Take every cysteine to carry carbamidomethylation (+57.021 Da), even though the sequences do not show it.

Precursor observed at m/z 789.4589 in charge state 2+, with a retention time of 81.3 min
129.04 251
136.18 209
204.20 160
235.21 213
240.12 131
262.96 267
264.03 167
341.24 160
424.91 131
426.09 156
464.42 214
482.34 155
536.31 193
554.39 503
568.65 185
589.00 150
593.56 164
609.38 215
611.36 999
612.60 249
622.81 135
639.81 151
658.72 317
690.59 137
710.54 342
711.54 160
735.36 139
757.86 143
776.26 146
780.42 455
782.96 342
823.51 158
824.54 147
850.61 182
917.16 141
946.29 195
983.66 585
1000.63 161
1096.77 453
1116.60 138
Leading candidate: LTGPILCLVGPPGVGK
Probability correct: 90%
Formula: C72H124N18O19S | Cleavages seen: 7 of 15 | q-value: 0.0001 | Order not shown by the fragments: L1-I5, P11-V14, G15-K16
Fragment matches:
y2: 204.20
a4: 341.24
b5-H2O: 464.42
b5: 482.34
y6-H2O: 536.31
y6: 554.39
y7: 611.36
y8: 710.54
y8 13C: 711.54
p-H2O²⁺: 780.42
y9: 823.51
b8-H2O: 850.61
y10: 983.66
y11: 1096.77

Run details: The analysed material came from Methylorubrum extorquens PA1. Recorded for this sample: strain: PA1; material: bacterial cells; setting: in planta (Arabidopsis thaliana phyllosphere). Peptides were generated by digestion with trypsin. MS instrument: Orbitrap Fusion | fragmentation: HCD. Fragments were measured at unit resolution, so match them within 0.5 m/z.